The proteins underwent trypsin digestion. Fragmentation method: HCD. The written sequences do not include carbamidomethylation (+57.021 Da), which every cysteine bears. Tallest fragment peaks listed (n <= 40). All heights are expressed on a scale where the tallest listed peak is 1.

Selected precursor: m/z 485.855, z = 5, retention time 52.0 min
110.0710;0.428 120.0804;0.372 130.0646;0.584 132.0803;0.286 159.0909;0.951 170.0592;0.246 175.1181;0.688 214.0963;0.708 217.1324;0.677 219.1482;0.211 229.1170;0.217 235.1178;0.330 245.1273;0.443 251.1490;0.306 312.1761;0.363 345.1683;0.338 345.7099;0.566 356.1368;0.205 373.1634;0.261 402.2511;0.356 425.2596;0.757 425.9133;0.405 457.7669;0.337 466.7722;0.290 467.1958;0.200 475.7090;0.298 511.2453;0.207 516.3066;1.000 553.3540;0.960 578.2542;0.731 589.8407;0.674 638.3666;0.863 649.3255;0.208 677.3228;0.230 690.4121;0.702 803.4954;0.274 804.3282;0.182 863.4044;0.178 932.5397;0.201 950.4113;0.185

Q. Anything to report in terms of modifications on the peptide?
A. None to report.

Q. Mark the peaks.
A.
ion	m/z
y8++	516.3066
y4	553.3540
W immonium	159.0909
y10++	638.3666
y3	425.2596
internal PHLDD	578.2542
y5	690.4121
y1	175.1181
internal PF-CO	217.1324
y9++	589.8407
y5++	345.7099
internal PF	245.1273
H immonium	110.0710
y10+++	425.9133
F immonium	120.0804
y2	312.1761
y6++	402.2511
a2	345.1683
y7-H2O++	457.7669
internal PH	235.1178
internal HL	251.1490
b7++	475.7090
y7++	466.7722
y6	803.4954
b2	373.1634
internal PHLDDV	677.3228
internal LD	229.1170
y7	932.5397
b7	950.4113

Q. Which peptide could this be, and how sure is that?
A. WWPHLDDVTPFVELHKIHR, 99%